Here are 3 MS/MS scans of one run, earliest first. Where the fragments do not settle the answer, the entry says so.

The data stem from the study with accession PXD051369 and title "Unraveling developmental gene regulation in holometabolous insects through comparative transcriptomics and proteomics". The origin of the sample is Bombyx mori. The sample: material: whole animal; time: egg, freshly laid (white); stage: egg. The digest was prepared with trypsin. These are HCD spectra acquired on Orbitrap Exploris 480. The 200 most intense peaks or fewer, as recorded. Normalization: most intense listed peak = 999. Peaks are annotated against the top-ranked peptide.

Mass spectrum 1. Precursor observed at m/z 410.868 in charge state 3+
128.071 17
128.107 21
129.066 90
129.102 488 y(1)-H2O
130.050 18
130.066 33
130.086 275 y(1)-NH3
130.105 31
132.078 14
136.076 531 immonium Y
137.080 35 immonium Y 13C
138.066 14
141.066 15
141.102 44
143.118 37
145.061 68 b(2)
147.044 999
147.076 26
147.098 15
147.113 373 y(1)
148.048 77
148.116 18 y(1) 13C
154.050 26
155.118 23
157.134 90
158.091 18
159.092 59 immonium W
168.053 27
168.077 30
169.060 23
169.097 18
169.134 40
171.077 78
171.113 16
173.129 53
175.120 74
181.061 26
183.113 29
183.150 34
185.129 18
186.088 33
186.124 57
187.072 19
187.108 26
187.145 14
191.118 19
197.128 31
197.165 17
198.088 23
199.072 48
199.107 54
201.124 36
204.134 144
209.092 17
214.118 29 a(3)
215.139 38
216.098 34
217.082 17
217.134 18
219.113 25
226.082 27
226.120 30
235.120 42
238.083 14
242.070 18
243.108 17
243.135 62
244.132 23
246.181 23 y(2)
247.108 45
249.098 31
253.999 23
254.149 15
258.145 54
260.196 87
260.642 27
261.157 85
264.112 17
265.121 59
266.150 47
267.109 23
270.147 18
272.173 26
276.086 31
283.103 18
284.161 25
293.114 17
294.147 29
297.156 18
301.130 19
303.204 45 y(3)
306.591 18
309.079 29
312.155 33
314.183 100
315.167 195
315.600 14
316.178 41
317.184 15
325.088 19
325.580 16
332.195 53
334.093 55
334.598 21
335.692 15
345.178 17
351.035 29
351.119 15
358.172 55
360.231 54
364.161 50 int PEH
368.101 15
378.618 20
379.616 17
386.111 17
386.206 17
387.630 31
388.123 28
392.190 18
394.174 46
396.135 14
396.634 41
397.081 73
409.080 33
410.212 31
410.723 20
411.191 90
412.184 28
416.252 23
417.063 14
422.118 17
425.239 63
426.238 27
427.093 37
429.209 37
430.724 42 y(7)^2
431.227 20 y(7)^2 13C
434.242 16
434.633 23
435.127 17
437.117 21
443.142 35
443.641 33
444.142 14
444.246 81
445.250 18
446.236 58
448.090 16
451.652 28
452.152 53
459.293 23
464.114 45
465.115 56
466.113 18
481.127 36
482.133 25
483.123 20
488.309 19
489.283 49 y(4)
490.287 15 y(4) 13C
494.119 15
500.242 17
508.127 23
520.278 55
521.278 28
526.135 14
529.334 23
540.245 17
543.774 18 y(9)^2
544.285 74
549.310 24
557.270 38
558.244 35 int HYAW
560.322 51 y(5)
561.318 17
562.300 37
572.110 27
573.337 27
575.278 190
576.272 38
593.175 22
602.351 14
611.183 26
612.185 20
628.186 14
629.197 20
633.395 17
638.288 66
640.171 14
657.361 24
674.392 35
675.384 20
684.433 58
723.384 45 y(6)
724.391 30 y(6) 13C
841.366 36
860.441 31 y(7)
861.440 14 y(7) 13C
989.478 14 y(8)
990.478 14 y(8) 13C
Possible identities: {"GSPEHYAWGVK": "95%"}

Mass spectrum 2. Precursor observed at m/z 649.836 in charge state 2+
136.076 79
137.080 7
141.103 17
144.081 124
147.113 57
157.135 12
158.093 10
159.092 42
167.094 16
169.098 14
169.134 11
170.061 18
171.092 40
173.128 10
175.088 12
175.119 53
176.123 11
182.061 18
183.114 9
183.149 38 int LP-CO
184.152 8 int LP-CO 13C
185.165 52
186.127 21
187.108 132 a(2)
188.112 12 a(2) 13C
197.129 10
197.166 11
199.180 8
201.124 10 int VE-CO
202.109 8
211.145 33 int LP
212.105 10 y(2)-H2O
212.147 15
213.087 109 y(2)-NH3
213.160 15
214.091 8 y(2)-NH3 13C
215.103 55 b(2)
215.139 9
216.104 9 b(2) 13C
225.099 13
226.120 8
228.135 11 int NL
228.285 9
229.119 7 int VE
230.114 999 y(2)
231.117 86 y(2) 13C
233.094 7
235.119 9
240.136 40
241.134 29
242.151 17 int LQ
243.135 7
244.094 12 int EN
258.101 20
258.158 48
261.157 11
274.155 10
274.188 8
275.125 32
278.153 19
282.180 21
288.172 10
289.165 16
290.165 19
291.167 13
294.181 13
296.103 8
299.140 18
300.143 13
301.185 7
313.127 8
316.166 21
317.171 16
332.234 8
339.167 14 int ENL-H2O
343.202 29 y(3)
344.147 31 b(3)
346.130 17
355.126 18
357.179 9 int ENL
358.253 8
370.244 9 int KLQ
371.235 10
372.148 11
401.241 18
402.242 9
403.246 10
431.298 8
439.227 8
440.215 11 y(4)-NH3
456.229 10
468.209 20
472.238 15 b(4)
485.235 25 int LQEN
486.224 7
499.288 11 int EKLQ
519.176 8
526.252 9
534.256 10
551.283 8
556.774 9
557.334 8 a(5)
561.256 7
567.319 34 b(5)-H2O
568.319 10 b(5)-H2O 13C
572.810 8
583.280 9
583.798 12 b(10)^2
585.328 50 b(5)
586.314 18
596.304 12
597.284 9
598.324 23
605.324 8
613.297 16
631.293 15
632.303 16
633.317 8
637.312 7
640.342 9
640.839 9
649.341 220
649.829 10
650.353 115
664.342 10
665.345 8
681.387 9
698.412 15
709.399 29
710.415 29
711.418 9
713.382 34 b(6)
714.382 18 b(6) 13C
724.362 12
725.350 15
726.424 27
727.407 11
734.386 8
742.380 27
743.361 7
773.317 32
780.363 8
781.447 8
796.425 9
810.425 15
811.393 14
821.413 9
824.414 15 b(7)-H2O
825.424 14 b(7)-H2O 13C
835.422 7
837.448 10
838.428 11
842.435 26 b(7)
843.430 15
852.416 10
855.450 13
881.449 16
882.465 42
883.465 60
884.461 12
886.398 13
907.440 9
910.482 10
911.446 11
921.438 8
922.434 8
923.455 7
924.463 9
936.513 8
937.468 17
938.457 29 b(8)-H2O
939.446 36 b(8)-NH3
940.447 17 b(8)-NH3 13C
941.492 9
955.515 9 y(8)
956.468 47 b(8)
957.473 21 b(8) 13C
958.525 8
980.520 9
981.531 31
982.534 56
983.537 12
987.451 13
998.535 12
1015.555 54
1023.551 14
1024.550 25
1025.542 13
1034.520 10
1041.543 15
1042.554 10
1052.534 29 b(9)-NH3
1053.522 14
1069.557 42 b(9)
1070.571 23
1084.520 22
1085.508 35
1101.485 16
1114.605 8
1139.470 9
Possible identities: {"DVEKLQENLPN": "99%"}

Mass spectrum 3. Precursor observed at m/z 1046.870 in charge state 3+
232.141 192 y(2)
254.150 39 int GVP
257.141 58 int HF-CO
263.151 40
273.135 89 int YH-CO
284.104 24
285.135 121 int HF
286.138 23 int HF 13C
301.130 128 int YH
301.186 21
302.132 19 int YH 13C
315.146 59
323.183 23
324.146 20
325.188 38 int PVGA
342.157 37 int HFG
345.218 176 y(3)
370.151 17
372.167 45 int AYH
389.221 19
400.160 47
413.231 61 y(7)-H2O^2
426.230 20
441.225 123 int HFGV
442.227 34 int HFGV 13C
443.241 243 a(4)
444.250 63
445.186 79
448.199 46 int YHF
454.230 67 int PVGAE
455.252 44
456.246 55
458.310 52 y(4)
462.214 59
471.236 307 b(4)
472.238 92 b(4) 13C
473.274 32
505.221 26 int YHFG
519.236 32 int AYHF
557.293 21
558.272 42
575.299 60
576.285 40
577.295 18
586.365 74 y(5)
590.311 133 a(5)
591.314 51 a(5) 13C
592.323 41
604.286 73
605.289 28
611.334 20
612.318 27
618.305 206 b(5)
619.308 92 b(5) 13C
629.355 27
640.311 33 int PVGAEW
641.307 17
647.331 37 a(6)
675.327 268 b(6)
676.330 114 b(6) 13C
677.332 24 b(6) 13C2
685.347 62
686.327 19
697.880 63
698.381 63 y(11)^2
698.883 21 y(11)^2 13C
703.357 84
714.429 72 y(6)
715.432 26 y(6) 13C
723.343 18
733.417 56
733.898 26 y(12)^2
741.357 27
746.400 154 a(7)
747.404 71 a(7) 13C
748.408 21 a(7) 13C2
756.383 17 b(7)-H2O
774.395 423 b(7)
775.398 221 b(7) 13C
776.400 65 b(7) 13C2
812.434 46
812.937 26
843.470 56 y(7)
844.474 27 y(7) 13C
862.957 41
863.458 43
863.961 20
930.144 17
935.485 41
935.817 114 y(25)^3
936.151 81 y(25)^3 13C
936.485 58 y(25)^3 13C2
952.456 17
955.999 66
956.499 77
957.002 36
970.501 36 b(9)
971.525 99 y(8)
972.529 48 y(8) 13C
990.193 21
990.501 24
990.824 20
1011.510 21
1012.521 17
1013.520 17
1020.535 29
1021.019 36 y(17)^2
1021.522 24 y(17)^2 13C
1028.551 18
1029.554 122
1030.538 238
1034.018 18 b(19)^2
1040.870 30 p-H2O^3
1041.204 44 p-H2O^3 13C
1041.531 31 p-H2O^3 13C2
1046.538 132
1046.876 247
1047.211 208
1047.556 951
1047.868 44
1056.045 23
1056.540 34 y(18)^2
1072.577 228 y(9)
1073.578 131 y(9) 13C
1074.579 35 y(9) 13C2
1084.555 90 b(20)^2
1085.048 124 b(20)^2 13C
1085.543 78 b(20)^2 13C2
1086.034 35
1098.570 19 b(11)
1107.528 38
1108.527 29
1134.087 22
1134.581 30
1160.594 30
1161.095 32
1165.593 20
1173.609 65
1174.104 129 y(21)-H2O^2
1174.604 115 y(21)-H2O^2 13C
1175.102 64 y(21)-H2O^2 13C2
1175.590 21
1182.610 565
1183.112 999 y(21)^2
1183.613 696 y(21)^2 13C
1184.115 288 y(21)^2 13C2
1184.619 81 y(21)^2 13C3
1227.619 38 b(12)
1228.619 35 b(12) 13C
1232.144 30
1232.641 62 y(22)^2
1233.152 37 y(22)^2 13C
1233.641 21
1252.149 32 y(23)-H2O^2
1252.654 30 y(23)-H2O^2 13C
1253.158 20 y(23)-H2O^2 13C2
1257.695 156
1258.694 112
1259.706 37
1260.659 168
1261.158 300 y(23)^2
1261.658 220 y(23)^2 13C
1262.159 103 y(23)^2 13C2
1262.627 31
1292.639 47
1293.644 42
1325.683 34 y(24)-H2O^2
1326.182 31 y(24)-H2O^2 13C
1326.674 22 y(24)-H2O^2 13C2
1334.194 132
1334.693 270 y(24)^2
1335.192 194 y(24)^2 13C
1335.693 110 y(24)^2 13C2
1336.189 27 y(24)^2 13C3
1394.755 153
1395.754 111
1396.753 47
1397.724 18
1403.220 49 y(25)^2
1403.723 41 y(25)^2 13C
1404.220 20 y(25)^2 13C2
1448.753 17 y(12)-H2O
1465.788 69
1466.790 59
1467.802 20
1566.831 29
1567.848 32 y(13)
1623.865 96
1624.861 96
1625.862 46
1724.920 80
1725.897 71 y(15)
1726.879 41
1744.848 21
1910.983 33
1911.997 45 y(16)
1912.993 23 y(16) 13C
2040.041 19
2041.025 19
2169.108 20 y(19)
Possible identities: {"VAYHFGVPVGAEWTGTAHK[Carboxymethyl]TQEQQLIGR": "40%"}